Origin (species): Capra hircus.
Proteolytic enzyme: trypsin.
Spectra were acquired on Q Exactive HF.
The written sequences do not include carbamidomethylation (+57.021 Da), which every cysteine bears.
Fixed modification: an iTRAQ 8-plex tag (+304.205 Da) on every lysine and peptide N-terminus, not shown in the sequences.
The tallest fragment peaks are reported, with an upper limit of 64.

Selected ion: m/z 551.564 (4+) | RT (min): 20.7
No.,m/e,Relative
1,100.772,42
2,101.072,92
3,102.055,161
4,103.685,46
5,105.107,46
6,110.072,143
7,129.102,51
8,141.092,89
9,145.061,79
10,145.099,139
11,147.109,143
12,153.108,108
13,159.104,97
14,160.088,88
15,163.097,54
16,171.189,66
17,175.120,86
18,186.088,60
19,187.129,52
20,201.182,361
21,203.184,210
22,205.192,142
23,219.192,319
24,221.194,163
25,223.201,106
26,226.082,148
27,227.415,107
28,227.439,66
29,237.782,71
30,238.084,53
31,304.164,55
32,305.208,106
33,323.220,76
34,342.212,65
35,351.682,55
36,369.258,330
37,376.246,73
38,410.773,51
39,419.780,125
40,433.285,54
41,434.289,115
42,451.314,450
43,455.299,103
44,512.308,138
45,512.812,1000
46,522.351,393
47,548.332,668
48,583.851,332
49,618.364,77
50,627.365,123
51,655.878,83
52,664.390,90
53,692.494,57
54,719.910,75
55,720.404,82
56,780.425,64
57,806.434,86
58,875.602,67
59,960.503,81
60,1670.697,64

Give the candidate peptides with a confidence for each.
KTADAASGQNEAK
Confidence: almost certain

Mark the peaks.
b4++ = 512.812, b5++ = 548.332, y1 = 451.314, y2 = 522.351, b6++ = 583.851, b1++ = 369.258, imm(E) = 102.055, b2++ = 419.780, b7++ = 627.365, y1-NH3 = 434.289, whole tag = 305.208, b3++ = 455.299, imm(Q) = 101.072, b8++ = 655.878, internal SG = 145.061, b7-H2O++ = 618.364, b9++ = 719.910, internal GQ = 186.088, b2-H2O++ = 410.773

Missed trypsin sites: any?
missed=1; after K1.

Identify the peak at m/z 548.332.
The peak at m/z 548.332 comes from b5++, that is, the first 5 residues (KTADA), charge 2+.